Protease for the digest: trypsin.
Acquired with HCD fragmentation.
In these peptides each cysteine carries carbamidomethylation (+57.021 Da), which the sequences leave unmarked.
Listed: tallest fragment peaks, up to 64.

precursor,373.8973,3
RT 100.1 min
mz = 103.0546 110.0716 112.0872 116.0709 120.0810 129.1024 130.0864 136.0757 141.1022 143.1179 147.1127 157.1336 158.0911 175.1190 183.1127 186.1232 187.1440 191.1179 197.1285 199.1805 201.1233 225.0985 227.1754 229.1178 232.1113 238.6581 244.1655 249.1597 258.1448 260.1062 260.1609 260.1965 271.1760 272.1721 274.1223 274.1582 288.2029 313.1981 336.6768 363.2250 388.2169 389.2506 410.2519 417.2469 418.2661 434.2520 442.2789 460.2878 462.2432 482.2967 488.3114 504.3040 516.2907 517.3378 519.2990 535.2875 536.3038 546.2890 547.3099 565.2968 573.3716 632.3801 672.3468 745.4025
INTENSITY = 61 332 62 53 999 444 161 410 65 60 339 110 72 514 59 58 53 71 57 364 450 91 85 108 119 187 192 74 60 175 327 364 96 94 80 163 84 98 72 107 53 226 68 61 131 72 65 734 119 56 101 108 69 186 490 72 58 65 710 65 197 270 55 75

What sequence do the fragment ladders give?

In neutral form, the 3+ precursor at m/z 373.8973 has a mass of 1118.670 Da.

y ions in order from the C-terminus, measured from water plus a proton (19.018):
y1 175.1190: +156.1012 = R
y2 288.2029: +113.0839 = L/I
y3 389.2506: +101.0477 = T
y4 460.2878: +71.0372 = A
y5 573.3716: +113.0838 = L/I
Subtract the last y ion from the whole peptide (MH+): 546.31 = a gap, not read here

b ions, from the N-terminus, starting at a proton (1.007):
b2 313.1981: +312.1908 = tentatively R + R
b3 410.2519: +97.0538 = P
b4 547.3099: +137.0580 = H

The steps fix <312.1908>PHLATLR, where a mass stands for residues that they leave open. L stands for leucine or isoleucine, which have the same mass.

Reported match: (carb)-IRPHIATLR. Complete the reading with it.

312.1908 Da is (carb)-IR, whose residues add up to 312.191.
Peptide mass: 1118.667 Da (calculated).

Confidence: almost certain, 99%
Interpreted peaks:
175.1190 → y1 +R
288.2029 → y2 +L
389.2506 → y3 +T
460.2878 → y4 +A
573.3716 → y5 +I
482.2967 → y8++ +RPH
313.1981 → b2 +(carb)-IR
410.2519 → b3 +P
547.3099 → b4 +H
274.1582 → b4++
158.0911 → y1-NH3
271.1760 → y2-NH3
186.1232 → y3-H2O++
442.2789 → y4-H2O
129.1024 → a1
504.3040 → int. RPHI
110.0716 → immonium H
112.0872 → immonium R-NH3